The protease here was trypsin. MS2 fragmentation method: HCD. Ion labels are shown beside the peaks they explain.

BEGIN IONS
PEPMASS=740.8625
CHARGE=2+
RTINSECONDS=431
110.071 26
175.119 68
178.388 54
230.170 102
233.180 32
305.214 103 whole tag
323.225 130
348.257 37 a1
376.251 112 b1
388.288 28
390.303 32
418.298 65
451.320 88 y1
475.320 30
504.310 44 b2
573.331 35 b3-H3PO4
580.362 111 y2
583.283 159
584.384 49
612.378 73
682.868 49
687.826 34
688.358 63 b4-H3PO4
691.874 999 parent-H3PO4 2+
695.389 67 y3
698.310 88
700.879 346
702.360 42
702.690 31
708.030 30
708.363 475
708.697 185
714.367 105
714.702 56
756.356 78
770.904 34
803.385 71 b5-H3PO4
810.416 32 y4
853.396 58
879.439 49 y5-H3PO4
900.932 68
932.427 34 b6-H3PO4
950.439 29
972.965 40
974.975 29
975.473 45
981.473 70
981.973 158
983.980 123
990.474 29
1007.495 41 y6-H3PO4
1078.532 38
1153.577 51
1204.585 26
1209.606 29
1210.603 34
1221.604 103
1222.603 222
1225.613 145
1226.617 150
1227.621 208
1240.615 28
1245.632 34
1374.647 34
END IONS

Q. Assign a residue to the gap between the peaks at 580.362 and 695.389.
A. The residue matching the gap of 115.027 is aspartate (D), residue mass 115.027.

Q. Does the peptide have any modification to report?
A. Yes, the peptide bears a TMTpro tag on the N-terminus, phosphorylation on S3 and a TMTpro tag on K7.

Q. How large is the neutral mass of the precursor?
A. 1479.710 Da, i.e. (m/z − 1.00728) × 2.

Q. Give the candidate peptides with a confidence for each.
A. [TMTpro]-AQS[Phospho]DDEK[TMTpro]
Confidence: 0.99

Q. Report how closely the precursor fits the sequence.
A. The deviation from the calculated m/z of 740.8625 is +0.1 ppm.

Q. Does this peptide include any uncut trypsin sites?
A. No.